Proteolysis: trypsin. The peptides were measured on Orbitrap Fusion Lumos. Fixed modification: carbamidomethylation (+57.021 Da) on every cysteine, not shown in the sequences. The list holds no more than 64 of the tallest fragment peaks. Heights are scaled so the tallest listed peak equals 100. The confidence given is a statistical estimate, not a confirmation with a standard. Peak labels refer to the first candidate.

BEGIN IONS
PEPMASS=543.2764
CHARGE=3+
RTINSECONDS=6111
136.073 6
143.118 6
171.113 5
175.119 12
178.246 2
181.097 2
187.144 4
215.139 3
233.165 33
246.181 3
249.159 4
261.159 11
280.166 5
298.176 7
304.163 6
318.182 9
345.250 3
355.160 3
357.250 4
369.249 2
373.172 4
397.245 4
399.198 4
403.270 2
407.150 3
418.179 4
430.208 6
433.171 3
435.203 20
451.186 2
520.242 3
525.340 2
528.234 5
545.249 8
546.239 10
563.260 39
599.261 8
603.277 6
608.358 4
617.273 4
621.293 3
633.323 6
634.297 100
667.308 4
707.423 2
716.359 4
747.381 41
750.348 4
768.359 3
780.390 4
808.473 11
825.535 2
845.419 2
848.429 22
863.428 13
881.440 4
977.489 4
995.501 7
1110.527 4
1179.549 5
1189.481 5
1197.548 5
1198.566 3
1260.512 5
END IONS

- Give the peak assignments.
  634.30 [y5] | 747.38 [y6] | 563.26 [y4] | 233.17 [a2] | 848.43 [y7] | 435.20 [y3] | 863.43 [b8-H2O] | 175.12 [y1] | 261.16 [b2] | 546.24 [y4-NH3] | 318.18 [b3] | 545.25 [y4-H2O] | 995.50 [y8] | 304.16 [y2] | 143.12 [IG-CO internal] | 633.32 [b6] | 1197.55 [y10] | 171.11 [IG internal] | 1179.55 [y10-H2O] | 977.49 [y8-H2O] | 1110.53 [y9] | 780.39 [b7] | 187.14 [TI-CO internal] | 617.27 [y5-NH3] | 418.18 [y3-NH3] | 881.44 [b8] | 373.17 [GLSD internal] | 215.14 [TI internal] | 451.19 [SDFT internal]

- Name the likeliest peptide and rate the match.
  FIGLSDFTIAQMER
Est. probability: 99%
Other possibilities: nothing close

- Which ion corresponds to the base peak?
  m/z 634.297: y5, the last 5 residues (AQMER), charge 1+.

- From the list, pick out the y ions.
  y1, y2, y3, y4, y5, y6, y7, y8, y9 and y10.